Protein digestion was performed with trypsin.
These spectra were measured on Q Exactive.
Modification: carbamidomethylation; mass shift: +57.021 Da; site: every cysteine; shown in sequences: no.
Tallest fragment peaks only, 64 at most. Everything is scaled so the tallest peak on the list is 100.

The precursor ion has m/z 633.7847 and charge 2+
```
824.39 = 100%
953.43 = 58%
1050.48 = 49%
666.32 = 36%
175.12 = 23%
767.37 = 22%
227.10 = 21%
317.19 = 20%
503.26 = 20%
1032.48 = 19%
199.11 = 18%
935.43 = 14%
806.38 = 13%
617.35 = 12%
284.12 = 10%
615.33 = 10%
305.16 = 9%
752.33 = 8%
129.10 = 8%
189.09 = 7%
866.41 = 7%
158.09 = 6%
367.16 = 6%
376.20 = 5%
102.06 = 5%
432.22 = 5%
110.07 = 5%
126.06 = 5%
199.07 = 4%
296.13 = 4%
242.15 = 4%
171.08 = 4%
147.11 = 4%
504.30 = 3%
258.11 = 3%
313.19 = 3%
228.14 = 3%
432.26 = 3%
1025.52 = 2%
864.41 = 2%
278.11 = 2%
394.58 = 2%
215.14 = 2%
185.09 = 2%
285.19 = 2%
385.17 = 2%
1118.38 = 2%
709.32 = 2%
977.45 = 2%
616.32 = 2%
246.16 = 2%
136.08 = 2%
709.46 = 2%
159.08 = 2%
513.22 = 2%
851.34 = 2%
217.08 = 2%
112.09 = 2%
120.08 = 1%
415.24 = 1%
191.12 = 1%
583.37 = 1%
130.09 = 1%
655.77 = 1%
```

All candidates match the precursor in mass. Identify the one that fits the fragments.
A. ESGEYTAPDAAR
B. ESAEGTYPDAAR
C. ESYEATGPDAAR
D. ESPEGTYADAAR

Choice D, ESPEGTYADAAR. The b and y ion matches total 7 for A, 6 for B, 6 for C and 11 for D.

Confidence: 99%
Interpreted peaks:
m/z 102.06: a1
m/z 112.09: Imm-R-NH3
m/z 136.08: Imm-Y
m/z 158.09: y1-NH3
m/z 159.08: GT internal
m/z 175.12: y1
m/z 185.09: SP internal
m/z 189.09: a2
m/z 199.07: b2-H2O
m/z 199.11: PE-CO internal
m/z 217.08: b2
m/z 227.10: PE internal
m/z 246.16: y2
m/z 258.11: ADA internal
m/z 284.12: PEG internal
m/z 296.13: b3-H2O
m/z 317.19: y3
m/z 385.17: PEGT internal
m/z 432.22: y4
m/z 503.26: y5
m/z 666.32: y6
m/z 767.37: y7
m/z 806.38: y8-H2O
m/z 824.39: y8
m/z 935.43: y9-H2O
m/z 953.43: y9
m/z 1032.48: y10-H2O
m/z 1050.48: y10